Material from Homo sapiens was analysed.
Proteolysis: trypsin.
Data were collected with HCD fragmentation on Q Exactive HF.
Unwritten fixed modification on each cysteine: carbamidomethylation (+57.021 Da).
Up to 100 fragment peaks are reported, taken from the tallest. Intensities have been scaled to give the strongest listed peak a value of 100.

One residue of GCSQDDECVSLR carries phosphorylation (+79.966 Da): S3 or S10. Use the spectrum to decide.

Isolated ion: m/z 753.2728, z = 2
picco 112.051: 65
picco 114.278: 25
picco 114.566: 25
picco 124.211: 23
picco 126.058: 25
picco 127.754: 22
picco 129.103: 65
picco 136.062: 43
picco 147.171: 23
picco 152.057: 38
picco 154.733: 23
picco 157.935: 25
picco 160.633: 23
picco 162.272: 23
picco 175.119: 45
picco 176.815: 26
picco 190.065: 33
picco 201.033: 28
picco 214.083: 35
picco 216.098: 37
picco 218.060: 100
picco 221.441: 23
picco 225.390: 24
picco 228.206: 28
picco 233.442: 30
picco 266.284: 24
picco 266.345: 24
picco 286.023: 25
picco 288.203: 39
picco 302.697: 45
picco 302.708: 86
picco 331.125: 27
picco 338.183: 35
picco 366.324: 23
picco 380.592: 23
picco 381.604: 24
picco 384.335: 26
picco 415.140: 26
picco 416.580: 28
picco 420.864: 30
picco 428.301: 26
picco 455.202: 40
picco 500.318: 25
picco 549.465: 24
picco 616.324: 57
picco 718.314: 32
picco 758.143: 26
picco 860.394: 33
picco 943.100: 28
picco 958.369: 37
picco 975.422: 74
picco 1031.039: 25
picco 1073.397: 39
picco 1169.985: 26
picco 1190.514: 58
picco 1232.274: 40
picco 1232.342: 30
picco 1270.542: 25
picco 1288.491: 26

The modification is assigned to S10: GCSQDDECVS(+79.97)LR. Agreement with y3 at 455.202, y7 at 958.369 and y8 at 1073.397 is found for S10 but not for S3.

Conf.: 99%
Peak assignments: b2 (218.060), y8-98 (975.422), y10-98 (1190.514), y5-98 (616.324), y1 (175.119), y3 (455.202), y8 (1073.397), y2 (288.203), y7 (958.369), a2 (190.065), y7-98 (860.394), SQD internal (331.125), y10 (1288.491), b4-18 (415.140)